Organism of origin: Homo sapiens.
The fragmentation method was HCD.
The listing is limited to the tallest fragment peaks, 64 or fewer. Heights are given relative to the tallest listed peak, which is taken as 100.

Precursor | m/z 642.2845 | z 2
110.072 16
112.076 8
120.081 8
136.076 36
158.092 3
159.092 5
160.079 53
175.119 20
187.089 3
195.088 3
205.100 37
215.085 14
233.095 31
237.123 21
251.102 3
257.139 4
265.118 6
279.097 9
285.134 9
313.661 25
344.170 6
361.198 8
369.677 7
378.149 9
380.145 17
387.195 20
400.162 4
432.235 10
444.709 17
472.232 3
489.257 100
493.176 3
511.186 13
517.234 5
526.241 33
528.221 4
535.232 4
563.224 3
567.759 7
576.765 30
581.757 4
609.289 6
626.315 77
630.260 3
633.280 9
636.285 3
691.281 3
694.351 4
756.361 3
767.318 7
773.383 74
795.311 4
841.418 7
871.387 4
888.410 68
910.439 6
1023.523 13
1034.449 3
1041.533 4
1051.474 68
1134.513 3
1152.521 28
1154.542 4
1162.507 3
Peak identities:
110.072,imm. H
120.081,imm. F
136.076,imm. Y
158.092,y1-NH3
159.092,imm. W
175.119,y1
195.088,int(HG)
205.100,a2
215.085,b2-H2O
233.095,b2
237.123,int(TY-CO)
251.102,int(YD-CO)
257.139,int(FH-CO)
265.118,int(TY)
279.097,int(YD)
285.134,int(FH)
313.661,y5^2
344.170,y2-NH3
361.198,y2
378.149,b3-H2O
380.145,int(TYD)
387.195,y6^2
400.162,int(DFH)
432.235,y3
444.709,y7^2
472.232,y4-NH3
489.257,y4
493.176,b4-H2O
511.186,b4
517.234,y8-H2O^2
526.241,y8^2
563.224,int(YDFH)
567.759,y9-H2O^2
576.765,y9^2
609.289,y5-NH3
626.315,y5
633.280,precursor-H2O^2
756.361,y6-NH3
767.318,a6
773.383,y6
795.311,b6
871.387,y7-NH3
888.410,y7
1034.449,y8-NH3
1051.474,y8
1134.513,y9-H2O
1152.521,y9
Proposed peptide: MTYDFHGAWR, very high, 99%
Elemental formula: C59H78N16O15S; Error: -0.7 ppm; Backbone bonds with an ion: 9 of 9; From protein: Chitinase-3-like protein 1 (CHI3L1, P36222); Residues: 204-213; Organism: Homo sapiens; Observed mass: 1282.554 Da; Stretches of unproven order: none